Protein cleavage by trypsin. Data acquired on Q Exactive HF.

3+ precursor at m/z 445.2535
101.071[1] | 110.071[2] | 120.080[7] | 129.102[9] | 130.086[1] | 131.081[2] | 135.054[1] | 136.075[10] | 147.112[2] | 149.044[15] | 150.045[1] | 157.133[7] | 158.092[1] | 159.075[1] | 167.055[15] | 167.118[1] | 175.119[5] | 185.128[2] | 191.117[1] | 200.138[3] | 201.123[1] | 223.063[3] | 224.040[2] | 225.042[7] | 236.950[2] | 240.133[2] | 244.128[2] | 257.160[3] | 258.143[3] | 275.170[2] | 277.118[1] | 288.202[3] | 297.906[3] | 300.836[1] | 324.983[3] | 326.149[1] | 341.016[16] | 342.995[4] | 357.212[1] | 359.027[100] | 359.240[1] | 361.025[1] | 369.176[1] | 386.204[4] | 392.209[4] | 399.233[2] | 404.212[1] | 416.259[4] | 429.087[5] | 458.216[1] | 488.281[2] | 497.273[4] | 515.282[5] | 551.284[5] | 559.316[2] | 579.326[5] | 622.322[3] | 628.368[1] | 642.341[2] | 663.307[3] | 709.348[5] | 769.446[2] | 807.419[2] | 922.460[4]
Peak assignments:
mz,ion
175.119,y1 +R
288.202,y2 +I
416.259,y3 +Q
579.326,y4 +Y
922.460,y7 +DDI
185.128,b2 +AI
642.341,b6
158.092,y1-NH3
399.233,y3-NH3
167.118,b2-H2O
157.133,a2
101.071,imm. Q
136.075,imm. Y
First choice: AIVKDDIYQIR
Est. probability: 90%
Modifications: none
Theoretical neutral mass: 1332.7402 Da
Cleavages seen: 7 of 10
Order not shown by the fragments: A1-I2, V3-K4